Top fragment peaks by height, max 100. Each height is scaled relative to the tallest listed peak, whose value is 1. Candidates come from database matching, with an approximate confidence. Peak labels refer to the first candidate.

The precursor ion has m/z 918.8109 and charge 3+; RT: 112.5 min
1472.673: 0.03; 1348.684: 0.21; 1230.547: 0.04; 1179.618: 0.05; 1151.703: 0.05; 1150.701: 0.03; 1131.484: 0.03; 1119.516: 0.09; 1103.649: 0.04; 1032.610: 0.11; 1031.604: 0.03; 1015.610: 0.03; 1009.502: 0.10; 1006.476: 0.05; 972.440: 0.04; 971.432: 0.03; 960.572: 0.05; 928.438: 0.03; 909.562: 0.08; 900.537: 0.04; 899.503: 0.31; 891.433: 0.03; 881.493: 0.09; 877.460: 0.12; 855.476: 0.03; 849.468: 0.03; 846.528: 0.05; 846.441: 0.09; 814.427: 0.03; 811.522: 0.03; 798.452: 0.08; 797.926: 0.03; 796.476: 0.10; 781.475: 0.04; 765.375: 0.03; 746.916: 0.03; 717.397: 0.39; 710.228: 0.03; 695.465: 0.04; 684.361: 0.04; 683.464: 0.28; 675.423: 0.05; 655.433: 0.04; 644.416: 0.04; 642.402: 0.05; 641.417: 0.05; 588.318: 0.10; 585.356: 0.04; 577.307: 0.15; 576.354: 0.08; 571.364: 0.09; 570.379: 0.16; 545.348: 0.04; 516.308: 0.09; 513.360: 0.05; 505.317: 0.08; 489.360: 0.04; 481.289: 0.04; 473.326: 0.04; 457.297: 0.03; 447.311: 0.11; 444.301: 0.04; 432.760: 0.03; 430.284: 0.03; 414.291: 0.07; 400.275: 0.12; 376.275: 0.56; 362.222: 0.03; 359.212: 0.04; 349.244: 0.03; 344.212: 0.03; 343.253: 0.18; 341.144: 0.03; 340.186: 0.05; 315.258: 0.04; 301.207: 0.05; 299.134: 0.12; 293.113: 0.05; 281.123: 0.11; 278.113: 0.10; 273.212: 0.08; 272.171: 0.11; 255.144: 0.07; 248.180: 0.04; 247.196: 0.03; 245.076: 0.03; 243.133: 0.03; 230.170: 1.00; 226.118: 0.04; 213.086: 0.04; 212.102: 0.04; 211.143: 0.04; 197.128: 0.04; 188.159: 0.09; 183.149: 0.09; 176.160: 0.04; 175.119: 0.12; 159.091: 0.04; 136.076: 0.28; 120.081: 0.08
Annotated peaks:
y1	175.12
y2	272.17
y5	577.31
y8	891.43
y10	1119.52
b1	301.21
b2	400.28
b3	513.36
b4	570.38
b5	683.46
b6	846.53
b7	960.57
b8	1031.60
y2-17	255.14
y11-17	1230.55
y13-17	1472.67
a1	273.21
Imm-F	120.08
Imm-Y	136.08
whole tag	230.17
Putative peptide: [TMT6plex]-AVLGLYNAAYELQNNQADTGFPR
Conf.: 0.99
PTMs: a TMT 6/10/11-plex tag on the N-terminus | Calculated mass: 2753.3976 Da | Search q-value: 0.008 | Protein: Membrane-associated protein Hem (Hem, P55162) | Taxon: Drosophila melanogaster | Stretches of unproven order: A9-Q13, Q16-D18, T19-F21

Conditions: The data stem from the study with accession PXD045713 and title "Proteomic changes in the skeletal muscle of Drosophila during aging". In terms of species, the sample is from Drosophila melanogaster. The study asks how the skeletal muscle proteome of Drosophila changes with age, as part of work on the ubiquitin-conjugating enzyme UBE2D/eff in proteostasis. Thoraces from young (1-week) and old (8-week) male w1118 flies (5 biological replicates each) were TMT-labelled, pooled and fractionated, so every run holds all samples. Recorded for this sample: run type: fraction series; strain: w1118; material: thorax (skeletal muscle), male; mixed conditions: age 1 week and 8 weeks; fraction: 10. Protein digestion was performed with trypsin. Fragmentation was carried out by HCD, with Orbitrap Fusion as the instrument.